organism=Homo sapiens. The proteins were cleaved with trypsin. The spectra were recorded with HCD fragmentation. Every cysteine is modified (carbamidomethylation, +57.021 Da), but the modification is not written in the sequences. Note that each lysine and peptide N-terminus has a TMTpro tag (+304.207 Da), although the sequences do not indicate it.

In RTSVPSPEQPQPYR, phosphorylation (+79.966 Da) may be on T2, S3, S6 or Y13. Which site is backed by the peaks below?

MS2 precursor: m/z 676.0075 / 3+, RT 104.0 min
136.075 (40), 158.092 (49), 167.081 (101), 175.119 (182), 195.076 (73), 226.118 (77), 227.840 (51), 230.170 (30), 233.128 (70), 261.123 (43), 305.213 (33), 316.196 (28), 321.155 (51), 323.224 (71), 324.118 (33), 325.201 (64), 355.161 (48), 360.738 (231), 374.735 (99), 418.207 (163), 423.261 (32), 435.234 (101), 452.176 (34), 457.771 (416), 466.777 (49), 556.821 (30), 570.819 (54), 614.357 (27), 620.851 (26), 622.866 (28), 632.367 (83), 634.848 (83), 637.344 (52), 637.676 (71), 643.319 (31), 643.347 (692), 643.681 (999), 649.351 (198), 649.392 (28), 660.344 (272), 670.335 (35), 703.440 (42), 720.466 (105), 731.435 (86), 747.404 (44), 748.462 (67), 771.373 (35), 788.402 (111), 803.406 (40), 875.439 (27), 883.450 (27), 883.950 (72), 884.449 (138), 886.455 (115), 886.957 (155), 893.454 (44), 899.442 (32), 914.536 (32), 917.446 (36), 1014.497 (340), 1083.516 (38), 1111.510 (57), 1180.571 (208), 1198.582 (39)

Site assignment: S6 (RTSVPS[Phospho]PEQPQPYR). When tested against b3^2 at 325.201, b4^2 at 374.735 and b4 at 748.462, the placement at S6 holds and the placement at S3 does not. Judged by b3^2 at 325.201, b4^2 at 374.735 and b4 at 748.462, the fit is to S6 and not to T2. Take y5 at 660.344, y6 at 788.402 and y8 at 1014.497: this evidence fits S6 and not Y13.

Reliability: 0.99
Fragment ions:
175.119 → y1
435.234 → y3
660.344 → y5
788.402 → y6
917.446 → y7
1014.497 → y8
649.392 → b3
325.201 → b3^2
748.462 → b4
374.735 → b4^2
423.261 → b5^2
158.092 → y1-NH3
321.155 → y2-NH3
418.207 → y3-NH3
643.319 → y5-NH3
771.373 → y6-NH3
899.442 → y7-H2O
1083.516 → y9-H3PO4
1180.571 → y10-H3PO4
632.367 → b3-NH3
316.196 → b3-H2O^2
731.435 → b4-NH3
914.536 → b6-H3PO4
457.771 → b6-H3PO4^2
570.819 → b8-H3PO4^2
634.848 → b9-H3PO4^2
747.404 → b11-H3PO4^2
720.466 → a4
643.347 → prec-H3PO4^3
670.335 → prec-NH3^3
226.118 → internal QP
233.128 → internal PY-CO
261.123 → internal PY
355.161 → internal PEQ
136.075 → Imm-Y
305.213 → cleaved tag
643.681 → prec-H3PO4^3+i